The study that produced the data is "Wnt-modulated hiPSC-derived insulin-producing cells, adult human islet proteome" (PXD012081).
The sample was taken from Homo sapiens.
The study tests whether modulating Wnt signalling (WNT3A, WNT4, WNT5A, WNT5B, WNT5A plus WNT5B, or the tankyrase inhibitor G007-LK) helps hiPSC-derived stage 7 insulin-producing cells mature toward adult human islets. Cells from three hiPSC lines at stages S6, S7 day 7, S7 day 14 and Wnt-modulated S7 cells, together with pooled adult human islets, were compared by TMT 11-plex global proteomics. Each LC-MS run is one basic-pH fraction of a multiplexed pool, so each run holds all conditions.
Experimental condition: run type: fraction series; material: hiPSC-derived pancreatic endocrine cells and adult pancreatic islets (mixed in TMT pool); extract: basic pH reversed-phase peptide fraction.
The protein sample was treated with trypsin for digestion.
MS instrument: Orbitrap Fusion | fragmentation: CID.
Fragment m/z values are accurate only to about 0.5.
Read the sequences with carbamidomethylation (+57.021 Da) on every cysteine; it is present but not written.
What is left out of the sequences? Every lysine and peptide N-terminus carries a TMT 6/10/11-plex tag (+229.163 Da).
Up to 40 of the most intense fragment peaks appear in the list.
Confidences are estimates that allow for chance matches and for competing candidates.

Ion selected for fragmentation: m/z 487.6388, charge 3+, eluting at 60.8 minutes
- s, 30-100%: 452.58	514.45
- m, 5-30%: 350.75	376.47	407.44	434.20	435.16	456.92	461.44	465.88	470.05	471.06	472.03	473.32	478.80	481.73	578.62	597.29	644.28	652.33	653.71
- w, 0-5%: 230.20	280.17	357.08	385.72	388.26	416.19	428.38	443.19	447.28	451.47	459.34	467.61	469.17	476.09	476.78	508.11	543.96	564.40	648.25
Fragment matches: b_3²⁺ 407.44, y_3 434.20, y_3 M+1 435.16, p-H2O³⁺ 481.73, b_5²⁺ 514.45, b_6²⁺ 578.62, y_5 648.25
Interpretation: KLLVDQMR - 99%
Mass error: -0.3 ppm
Share of listed intensity explained: 28%
Bonds covered: 3 of 7
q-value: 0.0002
Species: Homo sapiens
Measured neutral mass: 1459.895 Da